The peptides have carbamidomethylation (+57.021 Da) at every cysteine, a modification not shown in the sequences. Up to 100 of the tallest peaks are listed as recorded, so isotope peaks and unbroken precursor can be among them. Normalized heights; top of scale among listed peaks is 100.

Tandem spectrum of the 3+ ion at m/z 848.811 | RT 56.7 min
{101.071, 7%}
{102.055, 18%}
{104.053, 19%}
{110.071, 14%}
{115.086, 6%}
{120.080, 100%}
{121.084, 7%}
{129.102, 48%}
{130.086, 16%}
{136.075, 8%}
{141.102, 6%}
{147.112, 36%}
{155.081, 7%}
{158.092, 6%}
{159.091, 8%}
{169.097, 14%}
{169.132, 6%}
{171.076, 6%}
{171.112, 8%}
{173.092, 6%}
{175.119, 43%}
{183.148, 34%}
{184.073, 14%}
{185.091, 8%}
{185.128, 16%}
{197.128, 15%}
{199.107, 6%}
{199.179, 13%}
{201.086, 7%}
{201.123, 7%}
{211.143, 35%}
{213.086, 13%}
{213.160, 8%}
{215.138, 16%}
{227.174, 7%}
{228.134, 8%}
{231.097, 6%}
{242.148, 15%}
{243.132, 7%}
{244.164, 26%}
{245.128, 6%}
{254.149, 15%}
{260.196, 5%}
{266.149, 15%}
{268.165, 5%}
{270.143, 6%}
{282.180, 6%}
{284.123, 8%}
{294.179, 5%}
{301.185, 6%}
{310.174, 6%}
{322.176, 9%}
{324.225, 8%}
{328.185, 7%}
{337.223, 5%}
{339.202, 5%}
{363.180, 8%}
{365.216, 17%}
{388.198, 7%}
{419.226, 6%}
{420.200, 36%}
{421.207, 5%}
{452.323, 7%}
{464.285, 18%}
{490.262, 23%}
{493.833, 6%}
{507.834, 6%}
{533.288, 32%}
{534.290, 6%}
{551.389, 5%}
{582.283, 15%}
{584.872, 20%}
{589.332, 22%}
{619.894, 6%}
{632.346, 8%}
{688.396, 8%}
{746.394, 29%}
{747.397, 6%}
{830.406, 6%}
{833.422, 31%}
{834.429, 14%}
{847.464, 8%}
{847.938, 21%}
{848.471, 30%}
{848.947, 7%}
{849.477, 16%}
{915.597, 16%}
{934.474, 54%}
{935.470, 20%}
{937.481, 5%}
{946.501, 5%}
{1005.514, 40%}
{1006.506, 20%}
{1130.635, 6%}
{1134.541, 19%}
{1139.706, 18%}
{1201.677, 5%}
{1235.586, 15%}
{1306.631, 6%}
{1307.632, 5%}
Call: [Gln->pyro-Glu]-QIPPAVVKPLIVATEATSNVLGGMR
Assignment confidence: 0.99
Molecular formula: C114H194N30O33S
Calculated mass: 2543.4145 Da
Explained intensity: 43%
Bond coverage: 18 of 24
Organism: Homo sapiens
Stretches of unproven order: Q1-P3, K8-I11, G23-M24
Peak identities:
934.474 → y9
175.119 → y1
1005.514 → y10
420.200 → y4
533.288 → y5
833.422 → y8
746.394 → y7
490.262 → b5
589.332 → b6
935.470 → y9 iso1
104.053 → Imm-M
1134.541 → y11
464.285 → int. PPAVV
1139.706 → b11
102.055 → Imm-E
365.216 → int. PPAV
266.149 → int. PPA
1235.586 → y12
197.128 → a2
834.429 → y8 iso1
322.176 → b3
228.134 → int. LGG
324.225 → int. PLI
363.180 → y3
688.396 → b7
632.346 → y6
452.323 → int. KPLI
101.071 → Imm-Q
1306.631 → y13
158.092 → y1-NH3
619.894 → b12²⁺
419.226 → b4
747.397 → y7 iso1
534.290 → y5 iso1
421.207 → y4 iso1
268.165 → int. PAV
1307.632 → y13 iso1
294.179 → a3

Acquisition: Sample source (organism): Homo sapiens. Sample details: run type: fraction series; material: post-mortem brain tissue; clinical group: dementia; fraction: ERLIC fraction 04. The sample was digested using trypsin. Fragmentation = HCD.